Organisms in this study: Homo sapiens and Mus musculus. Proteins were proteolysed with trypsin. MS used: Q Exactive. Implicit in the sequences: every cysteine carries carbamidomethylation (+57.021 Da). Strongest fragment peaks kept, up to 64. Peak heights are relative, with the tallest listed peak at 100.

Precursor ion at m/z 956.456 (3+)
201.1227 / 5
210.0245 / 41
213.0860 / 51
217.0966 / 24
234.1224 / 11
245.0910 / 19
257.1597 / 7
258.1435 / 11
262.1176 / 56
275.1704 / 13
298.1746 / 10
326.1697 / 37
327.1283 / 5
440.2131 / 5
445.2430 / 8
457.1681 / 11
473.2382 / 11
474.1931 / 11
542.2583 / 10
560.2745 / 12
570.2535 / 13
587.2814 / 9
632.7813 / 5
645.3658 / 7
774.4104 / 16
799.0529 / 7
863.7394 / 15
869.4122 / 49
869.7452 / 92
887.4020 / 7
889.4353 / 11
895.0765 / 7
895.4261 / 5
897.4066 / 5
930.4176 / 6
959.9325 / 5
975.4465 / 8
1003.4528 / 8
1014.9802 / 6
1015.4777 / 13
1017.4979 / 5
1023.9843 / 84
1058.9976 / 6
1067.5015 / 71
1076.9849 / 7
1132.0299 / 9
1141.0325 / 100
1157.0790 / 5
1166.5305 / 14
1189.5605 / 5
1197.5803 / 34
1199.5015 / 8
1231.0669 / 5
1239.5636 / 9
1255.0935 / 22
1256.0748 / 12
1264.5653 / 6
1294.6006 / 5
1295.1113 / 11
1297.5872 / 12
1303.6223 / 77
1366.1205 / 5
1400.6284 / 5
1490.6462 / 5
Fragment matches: 275.1704: y2, 645.3658: y5, 774.4104: y6, 889.4353: y7, 1017.4979: y8, 1264.5653: y10, 632.7813: y10++, 1490.6462: y12, 897.4066: y14++, 1023.9843: y17++, 1067.5015: y18++, 1141.0325: y19++, 1197.5803: y20++, 1255.0935: y21++, 1303.6223: y22++, 869.4122: y22+++, 262.1176: b2, 474.1931: b4, 587.2814: b5, 975.4465: b9, 1239.5636: b21++, 257.1597: y2-H2O, 258.1435: y2-NH3, 1014.9802: y17-H2O++, 1015.4777: y17-NH3++, 1058.9976: y18-NH3++, 1132.0299: y19-H2O++, 1294.6006: y22-H2O++, 1295.1113: y22-NH3++, 245.0910: b2-NH3, 457.1681: b4-NH3, 570.2535: b5-NH3, 1231.0669: b21-NH3++, 234.1224: a2, 213.0860: internal-PD, 326.1697: internal-PDI, 327.1283: internal-NPD, 440.2131: internal-NPDI, 445.2430: internal-IFSP, 473.2382: internal-PDIF, 869.7452: y22+++ isotope
Proposed peptide: FNPDIFSPGVRFPESCQDEVRDQK (high)
Modified residues: only the fixed ones; Molecular formula: C125H187N35O41S; Calculated mass: 2866.3344 Da